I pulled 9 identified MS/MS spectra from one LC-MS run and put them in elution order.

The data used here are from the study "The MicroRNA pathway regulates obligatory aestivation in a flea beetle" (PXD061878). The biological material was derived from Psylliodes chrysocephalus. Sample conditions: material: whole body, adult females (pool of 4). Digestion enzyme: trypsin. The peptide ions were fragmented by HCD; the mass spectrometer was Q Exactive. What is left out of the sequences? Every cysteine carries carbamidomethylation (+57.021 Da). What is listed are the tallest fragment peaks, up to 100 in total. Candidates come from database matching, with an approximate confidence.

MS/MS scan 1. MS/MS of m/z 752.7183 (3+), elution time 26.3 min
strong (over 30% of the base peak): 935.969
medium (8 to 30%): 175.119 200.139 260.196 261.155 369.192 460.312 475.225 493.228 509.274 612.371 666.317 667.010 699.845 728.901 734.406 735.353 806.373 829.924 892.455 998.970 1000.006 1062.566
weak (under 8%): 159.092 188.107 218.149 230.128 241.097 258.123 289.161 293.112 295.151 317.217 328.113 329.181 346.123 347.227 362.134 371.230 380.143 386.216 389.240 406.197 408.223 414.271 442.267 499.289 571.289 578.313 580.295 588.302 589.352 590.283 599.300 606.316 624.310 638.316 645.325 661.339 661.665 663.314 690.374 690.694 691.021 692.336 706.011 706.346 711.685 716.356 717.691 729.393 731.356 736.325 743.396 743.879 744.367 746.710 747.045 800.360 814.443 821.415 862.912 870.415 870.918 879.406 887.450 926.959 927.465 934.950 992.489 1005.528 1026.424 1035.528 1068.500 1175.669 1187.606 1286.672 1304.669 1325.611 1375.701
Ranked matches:
  WAKPDSDGGRPISHYTVEIK (90%)
Mods: none
Monoisotopic mass: 2255.1335 Da
Cleavages seen: 9 of 19
Stretches of unproven order: S6-D7, G8-Y15, T16-V17, I19-K20
Interpreted peaks: 260.20 -> y2+, 389.24 -> y3+, 589.35 -> y5+, 728.90 -> y13++, 829.92 -> y15++, 887.45 -> y16++, 935.97 -> y17++, 624.31 -> y17+++, 1000.01 -> y18++, 667.01 -> y18+++, 1035.53 -> y19++, 690.69 -> y19+++, 258.12 -> b2+, 386.22 -> b3+, 800.36 -> b7+, 998.97 -> b18++, 371.23 -> y3-H2O+, 734.41 -> y6-H2O+, 821.42 -> y15-NH3++, 926.96 -> y17-H2O++, 927.47 -> y17-NH3++, 369.19 -> b3-NH3+, 580.30 -> b5-H2O+, 744.37 -> b14-NH3++, 230.13 -> a2+, 746.71 -> p-H2O+++, 747.05 -> p-NH3+++, 493.23 -> internal YTVE, 159.09 -> Imm-W

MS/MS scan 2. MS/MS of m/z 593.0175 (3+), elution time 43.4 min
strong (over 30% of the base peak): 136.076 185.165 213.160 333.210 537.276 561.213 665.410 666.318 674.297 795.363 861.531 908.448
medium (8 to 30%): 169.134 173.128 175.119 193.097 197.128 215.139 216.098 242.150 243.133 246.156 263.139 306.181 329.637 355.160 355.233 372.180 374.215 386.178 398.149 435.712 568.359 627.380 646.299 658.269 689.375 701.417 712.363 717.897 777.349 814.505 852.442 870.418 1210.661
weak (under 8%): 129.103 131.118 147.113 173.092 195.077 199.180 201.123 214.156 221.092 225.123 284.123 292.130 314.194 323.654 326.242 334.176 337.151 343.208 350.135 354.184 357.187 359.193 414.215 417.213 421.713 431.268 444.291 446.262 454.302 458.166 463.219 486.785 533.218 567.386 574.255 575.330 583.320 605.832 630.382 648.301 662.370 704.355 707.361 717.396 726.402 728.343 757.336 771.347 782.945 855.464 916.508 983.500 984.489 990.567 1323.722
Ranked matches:
  VLIQIGYEPVPPRPAK (99%)
Mods: none
Monoisotopic mass: 1776.0298 Da
Cleavages seen: 9 of 15
Stretches of unproven order: V1-L2, G6-Y7, P9-V10, P12-A15
Interpreted peaks: 147.11 -> y1+, 568.36 -> y5+, 665.41 -> y6+, 333.21 -> y6++, 861.53 -> y8+, 431.27 -> y8++, 990.57 -> y9+, 1210.66 -> y11+, 605.83 -> y11++, 1323.72 -> y12+, 662.37 -> y12++, 726.40 -> y13++, 782.95 -> y14++, 213.16 -> b2+, 326.24 -> b3+, 454.30 -> b4+, 567.39 -> b5+, 916.51 -> b8+, 129.10 -> y1-H2O+, 201.12 -> y2-NH3+, 486.79 -> y9-H2O++, 717.40 -> y13-H2O++, 717.90 -> y13-NH3++, 185.17 -> a2+, 334.18 -> internal IGY, 350.14 -> internal GYE, 355.23 -> internal LIQ, 463.22 -> internal IGYE, 136.08 -> Imm-Y
Likely interfering peptide: MEHYIPVLEEYQAR [z=3] - 175.12 -> y1+, 246.16 -> y2+, 374.22 -> y3+, 398.15 -> b3+, 537.28 -> y4+, 561.21 -> b4+, 666.32 -> y5+, 674.30 -> b5+, 771.35 -> b6+, 795.36 -> y6+, 870.42 -> b7+, 908.45 -> y7+, 983.50 -> b8+

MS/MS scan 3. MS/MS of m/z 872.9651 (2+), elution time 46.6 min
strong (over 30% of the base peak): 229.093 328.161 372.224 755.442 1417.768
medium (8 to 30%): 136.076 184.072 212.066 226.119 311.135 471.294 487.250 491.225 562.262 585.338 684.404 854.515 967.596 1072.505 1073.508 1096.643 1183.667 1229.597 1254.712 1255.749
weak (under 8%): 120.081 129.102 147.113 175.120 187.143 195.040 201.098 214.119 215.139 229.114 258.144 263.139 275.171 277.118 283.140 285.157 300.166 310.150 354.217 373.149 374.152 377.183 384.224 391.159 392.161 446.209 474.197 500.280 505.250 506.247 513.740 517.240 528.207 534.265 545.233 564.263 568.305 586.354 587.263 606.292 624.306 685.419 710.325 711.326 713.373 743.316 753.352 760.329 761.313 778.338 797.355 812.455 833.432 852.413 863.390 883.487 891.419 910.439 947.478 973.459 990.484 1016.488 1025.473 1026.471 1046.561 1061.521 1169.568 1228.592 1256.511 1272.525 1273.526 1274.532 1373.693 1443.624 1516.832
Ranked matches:
  NNVYASELVAVNVPQK (99%)
Mods: none
Monoisotopic mass: 1743.9155 Da
Cleavages seen: 14 of 15
Stretches of unproven order: none
Interpreted peaks: 147.11 -> y1+, 275.17 -> y2+, 372.22 -> y3+, 471.29 -> y4+, 585.34 -> y5+, 684.40 -> y6+, 755.44 -> y7+, 854.52 -> y8+, 967.60 -> y9+, 1096.64 -> y10+, 1183.67 -> y11+, 1254.71 -> y12+, 1417.77 -> y13+, 1516.83 -> y14+, 229.09 -> b2+, 328.16 -> b3+, 491.23 -> b4+, 562.26 -> b5+, 778.34 -> b7+, 891.42 -> b8+, 990.48 -> b9+, 1061.52 -> b10+, 1373.69 -> b13+, 129.10 -> y1-H2O+, 258.14 -> y2-NH3+, 568.31 -> y5-NH3+, 212.07 -> b2-NH3+, 310.15 -> b3-H2O+, 311.14 -> b3-NH3+, 474.20 -> b4-NH3+, 545.23 -> b5-NH3+, 760.33 -> b7-H2O+, 761.31 -> b7-NH3+, 973.46 -> b9-NH3+, 201.10 -> a2+, 300.17 -> a3+, 534.27 -> a5+, 214.12 -> internal NV, 226.12 -> internal PQ, 263.14 -> internal VY, 285.16 -> internal AVN, 377.18 -> internal NVY, 384.22 -> internal VAVN, 136.08 -> Imm-Y

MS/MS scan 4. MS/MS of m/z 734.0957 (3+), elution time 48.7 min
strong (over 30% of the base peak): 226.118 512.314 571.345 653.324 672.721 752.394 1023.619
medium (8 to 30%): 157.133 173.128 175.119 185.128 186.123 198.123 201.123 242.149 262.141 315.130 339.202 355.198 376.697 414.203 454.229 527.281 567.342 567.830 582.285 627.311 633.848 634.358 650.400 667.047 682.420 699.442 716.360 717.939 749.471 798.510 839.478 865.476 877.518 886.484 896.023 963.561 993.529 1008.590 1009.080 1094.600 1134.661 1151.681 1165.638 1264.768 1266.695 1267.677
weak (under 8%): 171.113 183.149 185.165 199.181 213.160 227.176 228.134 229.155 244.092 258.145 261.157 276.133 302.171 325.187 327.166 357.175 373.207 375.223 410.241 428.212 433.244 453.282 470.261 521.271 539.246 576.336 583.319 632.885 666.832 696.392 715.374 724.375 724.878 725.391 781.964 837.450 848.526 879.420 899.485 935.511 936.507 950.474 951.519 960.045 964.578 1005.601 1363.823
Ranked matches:
  IAPQLDQAVIQPQVKPVLDK (99%)
Mods: none
Monoisotopic mass: 2199.2627 Da
Cleavages seen: 15 of 19
Stretches of unproven order: I1-A2, P12-Q13, P16-V17, D19-K20
Interpreted peaks: 262.14 -> y2+, 375.22 -> y3+, 571.35 -> y5+, 699.44 -> y6+, 798.51 -> y7+, 1023.62 -> y9+, 512.31 -> y9++, 1151.68 -> y10+, 576.34 -> y10++, 1264.77 -> y11+, 632.89 -> y11++, 1363.82 -> y12+, 682.42 -> y12++, 717.94 -> y13++, 781.96 -> y14++, 839.48 -> y15++, 896.02 -> y16++, 960.05 -> y17++, 1008.59 -> y18++, 672.72 -> y18+++, 185.13 -> b2+, 410.24 -> b4+, 837.45 -> b8+, 936.51 -> b9+, 1005.60 -> y9-H2O+, 1134.66 -> y10-NH3+, 567.34 -> y10-H2O++, 567.83 -> y10-NH3++, 157.13 -> a2+, 315.13 -> internal DQA, 325.19 -> internal PQV, 339.20 -> internal PQL, 357.18 -> internal QLD, 428.21 -> internal LDQA, 453.28 -> internal PQVK, 454.23 -> internal PQLD, 582.29 -> internal PQLDQ, 653.32 -> internal PQLDQA

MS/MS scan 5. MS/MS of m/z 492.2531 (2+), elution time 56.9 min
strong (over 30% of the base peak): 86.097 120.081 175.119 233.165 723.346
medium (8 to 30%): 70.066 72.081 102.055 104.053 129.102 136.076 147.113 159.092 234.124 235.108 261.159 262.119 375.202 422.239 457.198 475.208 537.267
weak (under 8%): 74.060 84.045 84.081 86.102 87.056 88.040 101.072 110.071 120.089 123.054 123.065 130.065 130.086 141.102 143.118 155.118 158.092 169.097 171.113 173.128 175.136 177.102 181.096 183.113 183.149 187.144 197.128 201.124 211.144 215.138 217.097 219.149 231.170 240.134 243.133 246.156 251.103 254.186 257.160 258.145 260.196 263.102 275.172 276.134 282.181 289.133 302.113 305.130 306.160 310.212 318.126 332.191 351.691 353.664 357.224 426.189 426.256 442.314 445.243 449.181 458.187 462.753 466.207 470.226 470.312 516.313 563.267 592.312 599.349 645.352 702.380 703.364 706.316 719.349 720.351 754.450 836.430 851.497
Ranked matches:
  FLWDFQK (99%)
Mods: none
Monoisotopic mass: 982.4913 Da
Cleavages seen: 6 of 6
Stretches of unproven order: none
Interpreted peaks: 147.11 -> y1+, 275.17 -> y2+, 422.24 -> y3+, 537.27 -> y4+, 723.35 -> y5+, 836.43 -> y6+, 261.16 -> b2+, 129.10 -> y1-H2O+, 130.09 -> y1-NH3+, 257.16 -> y2-H2O+, 258.15 -> y2-NH3+, 706.32 -> y5-NH3+, 353.66 -> y5-NH3++, 233.17 -> a2+, 235.11 -> internal DF-CO, 263.10 -> internal DF, 276.13 -> internal FQ, 302.11 -> internal WD, 449.18 -> internal WDF, 84.05 -> Imm-Q-NH3, 84.08 -> Imm-K-NH3, 86.10 -> Imm-L/I, 88.04 -> Imm-D, 101.07 -> Imm-Q, 120.08 -> Imm-F, 159.09 -> Imm-W

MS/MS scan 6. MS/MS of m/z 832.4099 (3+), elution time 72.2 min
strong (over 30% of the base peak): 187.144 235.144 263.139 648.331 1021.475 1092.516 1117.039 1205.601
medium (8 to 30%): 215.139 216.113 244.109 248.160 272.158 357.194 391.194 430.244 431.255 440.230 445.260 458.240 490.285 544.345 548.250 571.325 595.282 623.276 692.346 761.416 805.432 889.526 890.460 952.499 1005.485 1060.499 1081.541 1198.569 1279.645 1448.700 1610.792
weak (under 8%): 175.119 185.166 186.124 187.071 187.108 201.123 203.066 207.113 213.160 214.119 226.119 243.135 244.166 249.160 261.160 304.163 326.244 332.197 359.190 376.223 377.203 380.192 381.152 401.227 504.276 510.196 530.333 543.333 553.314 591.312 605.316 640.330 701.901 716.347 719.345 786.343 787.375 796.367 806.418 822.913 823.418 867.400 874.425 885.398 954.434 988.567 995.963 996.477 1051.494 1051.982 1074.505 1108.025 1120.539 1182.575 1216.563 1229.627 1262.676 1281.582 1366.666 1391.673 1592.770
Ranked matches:
  VYLENEHPFSPTEFLSDLETK (90%)
Mods: none
Monoisotopic mass: 2494.1904 Da
Cleavages seen: 17 of 20
Stretches of unproven order: N5-E6, P8-F9, T20-K21
Interpreted peaks: 248.16 -> y2+, 377.20 -> y3+, 490.29 -> y4+, 605.32 -> y5+, 692.35 -> y6+, 805.43 -> y7+, 952.50 -> y8+, 1081.54 -> y9+, 1182.58 -> y10+, 1279.65 -> y11+, 640.33 -> y11++, 1366.67 -> y12+, 1610.79 -> y14+, 874.43 -> y15++, 995.96 -> y17++, 1060.50 -> y18++, 1117.04 -> y19++, 1198.57 -> y20++, 263.14 -> b2+, 376.22 -> b3+, 885.40 -> b7+, 1216.56 -> b10+, 359.19 -> y3-H2O+, 1592.77 -> y14-H2O+, 1051.98 -> y18-NH3++, 1108.03 -> y19-H2O++, 867.40 -> b7-H2O+, 1051.49 -> b18-NH3++, 235.14 -> a2+, 381.15 -> internal NEH, 510.20 -> internal ENEH

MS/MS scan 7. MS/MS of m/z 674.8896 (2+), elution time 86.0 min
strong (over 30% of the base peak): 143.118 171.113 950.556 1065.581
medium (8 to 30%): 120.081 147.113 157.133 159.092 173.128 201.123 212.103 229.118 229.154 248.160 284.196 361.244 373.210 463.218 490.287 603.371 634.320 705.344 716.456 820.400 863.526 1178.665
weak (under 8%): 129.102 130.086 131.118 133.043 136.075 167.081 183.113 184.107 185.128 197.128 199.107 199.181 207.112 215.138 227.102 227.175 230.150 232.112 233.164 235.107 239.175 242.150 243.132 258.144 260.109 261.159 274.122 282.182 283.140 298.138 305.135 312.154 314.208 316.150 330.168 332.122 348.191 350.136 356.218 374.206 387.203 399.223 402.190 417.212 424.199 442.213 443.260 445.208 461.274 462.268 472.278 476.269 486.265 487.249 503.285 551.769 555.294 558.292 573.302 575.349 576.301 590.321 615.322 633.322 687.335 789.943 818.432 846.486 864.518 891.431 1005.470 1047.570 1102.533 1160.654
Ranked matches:
  GILDSFLIEITK (99%)
Mods: none
Monoisotopic mass: 1347.7650 Da
Cleavages seen: 10 of 11
Stretches of unproven order: G1-I2
Interpreted peaks: 147.11 -> y1+, 248.16 -> y2+, 361.24 -> y3+, 490.29 -> y4+, 603.37 -> y5+, 716.46 -> y6+, 863.53 -> y7+, 950.56 -> y8+, 1065.58 -> y9+, 1178.67 -> y10+, 171.11 -> b2+, 284.20 -> b3+, 399.22 -> b4+, 633.32 -> b6+, 129.10 -> y1-H2O+, 130.09 -> y1-NH3+, 230.15 -> y2-H2O+, 472.28 -> y4-H2O+, 1047.57 -> y9-H2O+, 1160.65 -> y10-H2O+, 143.12 -> a2+, 197.13 -> internal IT-H2O, 199.18 -> internal IL-CO, 201.12 -> internal LD-CO, 207.11 -> internal SF-CO, 215.14 -> internal IT, 227.18 -> internal IL, 229.12 -> internal LD, 233.16 -> internal FL-CO, 235.11 -> internal SF, 243.13 -> internal IE, 261.16 -> internal FL, 298.14 -> internal LDS-H2O, 316.15 -> internal LDS, 332.12 -> internal DSF-H2O, 348.19 -> internal SFL, 350.14 -> internal DSF, 356.22 -> internal LIE, 461.27 -> internal SFLI, 463.22 -> internal LDSF, 503.29 -> internal FLIE, 120.08 -> Imm-F

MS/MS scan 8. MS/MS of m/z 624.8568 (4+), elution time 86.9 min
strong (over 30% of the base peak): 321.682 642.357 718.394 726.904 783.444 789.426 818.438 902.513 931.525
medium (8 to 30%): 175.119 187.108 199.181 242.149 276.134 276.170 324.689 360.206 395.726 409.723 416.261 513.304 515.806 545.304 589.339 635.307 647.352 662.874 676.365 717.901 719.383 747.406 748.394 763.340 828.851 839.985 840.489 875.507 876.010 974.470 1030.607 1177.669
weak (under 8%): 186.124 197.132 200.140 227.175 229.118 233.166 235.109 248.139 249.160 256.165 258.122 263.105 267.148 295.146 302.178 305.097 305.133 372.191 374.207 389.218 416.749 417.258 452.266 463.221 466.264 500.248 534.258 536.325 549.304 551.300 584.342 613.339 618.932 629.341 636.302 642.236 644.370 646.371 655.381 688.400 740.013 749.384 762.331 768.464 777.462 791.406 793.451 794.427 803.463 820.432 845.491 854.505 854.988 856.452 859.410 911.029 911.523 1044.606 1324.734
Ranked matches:
  VGKDLYAALIQFFKLFPELQR (99%)
Mods: none
Monoisotopic mass: 2495.3941 Da
Cleavages seen: 15 of 20
Stretches of unproven order: V1-L5, L19-Q20
Interpreted peaks: 175.12 -> y1+, 416.26 -> y3+, 545.30 -> y4+, 642.36 -> y5+, 321.68 -> y5++, 789.43 -> y6+, 902.51 -> y7+, 1030.61 -> y8+, 515.81 -> y8++, 1177.67 -> y9+, 589.34 -> y9++, 1324.73 -> y10+, 662.87 -> y10++, 726.90 -> y11++, 783.44 -> y12++, 839.99 -> y13++, 875.51 -> y14++, 911.03 -> y15++, 513.30 -> b5+, 676.37 -> b6+, 747.41 -> b7+, 374.21 -> b7++, 818.44 -> b8+, 409.72 -> b8++, 931.53 -> b9+, 466.26 -> b9++, 1044.61 -> b10+, 854.51 -> b15++, 717.90 -> y11-H2O++, 718.39 -> y11-NH3++, 845.49 -> b15-H2O++, 186.12 -> internal GK, 199.18 -> internal LI-CO, 227.18 -> internal LI, 229.12 -> internal DL, 235.11 -> internal YA, 242.15 -> internal IQ, 248.14 -> internal QF-CO, 256.17 -> internal AAL, 267.15 -> internal FF-CO, 276.13 -> internal QF, 276.17 -> internal FK, 295.15 -> internal FF, 389.22 -> internal IQF, 463.22 -> internal DLYA, 536.33 -> internal FFKL, 551.30 -> internal QFFK, 840.49 -> y13++ isotope, 876.01 -> y14++ isotope, 911.52 -> y15++ isotope

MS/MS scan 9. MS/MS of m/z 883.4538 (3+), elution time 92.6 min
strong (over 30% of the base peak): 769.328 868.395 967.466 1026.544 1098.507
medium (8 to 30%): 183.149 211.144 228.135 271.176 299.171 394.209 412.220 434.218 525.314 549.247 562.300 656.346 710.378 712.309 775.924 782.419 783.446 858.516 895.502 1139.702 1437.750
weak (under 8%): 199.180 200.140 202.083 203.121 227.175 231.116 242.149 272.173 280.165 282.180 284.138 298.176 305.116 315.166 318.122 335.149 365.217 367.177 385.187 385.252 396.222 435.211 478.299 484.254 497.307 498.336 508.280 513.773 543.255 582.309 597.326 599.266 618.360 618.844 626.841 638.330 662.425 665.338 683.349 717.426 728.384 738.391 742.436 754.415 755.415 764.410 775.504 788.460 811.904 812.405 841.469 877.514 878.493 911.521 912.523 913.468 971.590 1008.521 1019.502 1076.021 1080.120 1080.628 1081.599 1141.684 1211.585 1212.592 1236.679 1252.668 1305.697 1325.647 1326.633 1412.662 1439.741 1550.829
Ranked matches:
  IGGAPWTVLMPLSNLMVVGYDVCR (99%)
Mods: only the fixed ones
Monoisotopic mass: 2647.3325 Da
Cleavages seen: 18 of 23
Stretches of unproven order: I1-G3, P11-L12, S13-N14, C23-R24
Interpreted peaks: 335.15 -> y2+, 434.22 -> y3+, 549.25 -> y4+, 712.31 -> y5+, 769.33 -> y6+, 868.40 -> y7+, 967.47 -> y8+, 1098.51 -> y9+, 1211.59 -> y10+, 1412.66 -> y12+, 811.90 -> y14++, 228.14 -> b3+, 299.17 -> b4+, 396.22 -> b5+, 582.31 -> b6+, 683.35 -> b7+, 782.42 -> b8+, 895.50 -> b9+, 1026.54 -> b10+, 1236.68 -> b12+, 1437.75 -> b14+, 1550.83 -> b15+, 318.12 -> y2-NH3+, 665.34 -> b7-H2O+, 764.41 -> b8-H2O+, 1008.52 -> b10-H2O+, 1305.70 -> b13-H2O+, 200.14 -> a3+, 271.18 -> a4+, 183.15 -> internal PL-CO, 202.08 -> internal SN, 203.12 -> internal MV-CO, 211.14 -> internal PL, 231.12 -> internal MV, 280.17 -> internal PLS-H2O, 284.14 -> internal PW, 298.18 -> internal PLS, 315.17 -> internal LSN, 367.18 -> internal PWT-H2O, 385.19 -> internal PWT, 412.22 -> internal PLSN, 484.25 -> internal PWTV, 656.35 -> internal PLSNLM, 728.38 -> internal PWTVLM, 812.41 -> y14++ isotope, 1212.59 -> y10+ isotope